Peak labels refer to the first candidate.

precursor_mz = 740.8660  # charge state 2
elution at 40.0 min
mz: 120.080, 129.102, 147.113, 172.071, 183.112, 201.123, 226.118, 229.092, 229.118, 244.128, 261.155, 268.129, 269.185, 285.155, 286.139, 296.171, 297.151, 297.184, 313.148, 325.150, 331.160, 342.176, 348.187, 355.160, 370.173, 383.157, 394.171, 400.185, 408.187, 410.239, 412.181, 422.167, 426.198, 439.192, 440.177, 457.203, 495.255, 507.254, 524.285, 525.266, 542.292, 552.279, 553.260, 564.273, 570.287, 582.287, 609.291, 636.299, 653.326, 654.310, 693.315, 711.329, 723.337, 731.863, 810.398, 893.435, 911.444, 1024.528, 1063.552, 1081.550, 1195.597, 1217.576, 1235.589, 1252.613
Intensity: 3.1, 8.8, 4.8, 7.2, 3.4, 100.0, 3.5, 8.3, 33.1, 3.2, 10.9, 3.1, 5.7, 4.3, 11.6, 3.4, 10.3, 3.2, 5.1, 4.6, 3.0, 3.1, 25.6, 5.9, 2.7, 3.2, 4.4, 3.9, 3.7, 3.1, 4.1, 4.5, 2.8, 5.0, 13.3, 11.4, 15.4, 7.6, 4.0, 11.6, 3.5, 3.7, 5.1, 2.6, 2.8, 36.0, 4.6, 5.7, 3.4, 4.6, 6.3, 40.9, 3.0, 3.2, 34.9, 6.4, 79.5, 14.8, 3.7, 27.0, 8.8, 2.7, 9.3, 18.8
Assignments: y1 (147.11); y2 (261.16); y3 (348.19); y4 (495.26); y5 (582.29); y6 (711.33); y7 (810.40); y8 (911.44); y9 (1024.53); y10 (1081.55); y11 (1195.60); y12 (1252.61); b2 (229.12); b3 (286.14); b4 (400.19); b5 (457.20); b6 (570.29); y1-H2O (129.10); y2-NH3 (244.13); y3-NH3 (331.16); y5-H2O (564.27); y6-H2O (693.32); y8-H2O (893.44); y12-NH3 (1235.59); b3-H2O (268.13); b4-NH3 (383.16); b5-H2O (439.19); b5-NH3 (440.18); b6-H2O (552.28); b6-NH3 (553.26); b7-H2O (653.33); b7-NH3 (654.31); a2 (201.12); a6 (542.29); prec-H2O²⁺ (731.86); int(GN) (172.07); int(GNG) (229.09); int(LGN) (285.16); int(LGNG) (342.18); imm F (120.08)
Top candidate: DLGNGLTVESFSNK [secure]
PTMs: none
Mass error: -2.1 ppm
Measured neutral mass: 1479.717 Da
Order not fixed by the main ion series: D1-L2

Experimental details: Sample details: run type: standard. How were the ions fragmented? By HCD. Origin: chemical peptide synthesis.